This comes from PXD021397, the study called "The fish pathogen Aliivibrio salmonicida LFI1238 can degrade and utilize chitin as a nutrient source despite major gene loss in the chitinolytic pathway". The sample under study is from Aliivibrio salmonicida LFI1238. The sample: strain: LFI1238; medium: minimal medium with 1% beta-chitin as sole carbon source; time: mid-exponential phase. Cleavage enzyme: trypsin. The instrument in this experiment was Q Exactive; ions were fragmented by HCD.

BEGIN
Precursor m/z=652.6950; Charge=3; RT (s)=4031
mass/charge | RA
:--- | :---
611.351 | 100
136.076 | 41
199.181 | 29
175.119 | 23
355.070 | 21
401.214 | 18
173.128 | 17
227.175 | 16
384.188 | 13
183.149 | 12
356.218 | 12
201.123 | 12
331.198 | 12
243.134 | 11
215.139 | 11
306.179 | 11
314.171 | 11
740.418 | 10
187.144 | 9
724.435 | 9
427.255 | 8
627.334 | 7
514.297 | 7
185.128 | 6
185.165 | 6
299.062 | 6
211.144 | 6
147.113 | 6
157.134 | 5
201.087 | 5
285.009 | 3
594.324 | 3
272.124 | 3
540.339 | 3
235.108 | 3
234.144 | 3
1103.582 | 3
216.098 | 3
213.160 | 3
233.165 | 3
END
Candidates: {"IIELAEALDTYIPLPER": "99%"}
Mass error: +0.8 ppm
Intensity explained: 77%
Backbone bonds with an ion: 10 of 16
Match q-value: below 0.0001
Protein: Elongation factor Tu (tuf, B6ENS0)
Organism: Aliivibrio salmonicida
Order taken from the database: L4-A5, E6-A7, D9-Y11, P15-E16
Explained peaks:
| m/z | ion |
|---|---|
| 175.119 | y(1) |
| 401.214 | y(3) |
| 514.297 | y(4) |
| 611.351 | y(5) |
| 306.179 | y(5)++ |
| 724.435 | y(6) |
| 1103.582 | y(9) |
| 227.175 | b(2) |
| 356.218 | b(3) |
| 540.339 | b(5) |
| 740.418 | b(7) |
| 384.188 | y(3)-NH3 |
| 594.324 | y(5)-NH3 |
| 199.181 | a(2) |
| 157.134 | int. LA-CO |
| 183.149 | int. IP-CO |
| 185.128 | int. LA |
| 201.087 | int. AE |
| 211.144 | int. IP |
| 215.139 | int. IE-CO |
| 243.134 | int. IE |
| 272.124 | int. AEA |
| 314.171 | int. ELA |
| 427.255 | int. IELA |
| 136.076 | Y immonium |